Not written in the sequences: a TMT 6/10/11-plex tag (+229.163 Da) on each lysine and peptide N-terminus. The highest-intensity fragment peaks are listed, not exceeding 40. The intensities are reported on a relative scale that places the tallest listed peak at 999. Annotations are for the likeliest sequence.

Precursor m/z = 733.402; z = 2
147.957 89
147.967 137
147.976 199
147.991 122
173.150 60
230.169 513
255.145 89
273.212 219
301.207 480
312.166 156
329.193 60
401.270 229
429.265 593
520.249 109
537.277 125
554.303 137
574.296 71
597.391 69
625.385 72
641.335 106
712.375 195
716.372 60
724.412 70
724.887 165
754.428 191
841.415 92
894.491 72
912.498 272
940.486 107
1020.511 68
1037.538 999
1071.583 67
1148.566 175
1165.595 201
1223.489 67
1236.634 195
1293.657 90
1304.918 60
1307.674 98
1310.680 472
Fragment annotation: y3+ 329.193, y5+ 554.303, y6+ 641.335, y7+ 712.375, y8+ 841.415, y9+ 940.486, y10+ 1037.538, y11+ 1165.595, b1+ 301.207, b2+ 429.265, b4+ 625.385, b5+ 754.428, b7+ 912.498, y2-NH3+ 255.145, y3-NH3+ 312.166, y5-NH3+ 537.277, y10-NH3+ 1020.511, y11-NH3+ 1148.566, y11-H2O++ 574.296, b7-H2O+ 894.491, a1+ 273.212, a2+ 401.270, a4+ 597.391, prec-NH3++ 724.887, tag ion 230.169
Proposed peptide: AQPVEASPQGPR - very strong, 99%
Mods: only the fixed ones | Molecular formula: C60[13C]4H105N18[15N]O20 | Share of listed intensity explained: 74% | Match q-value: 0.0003 | Precursor neutral mass: 1464.789 Da

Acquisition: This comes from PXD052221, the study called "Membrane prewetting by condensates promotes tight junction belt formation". The sample comes from Canis lupus familiaris. Sample conditions: strain: MDCK-II. Digestion was done with trypsin. Note that the instrument was Orbitrap Fusion Lumos.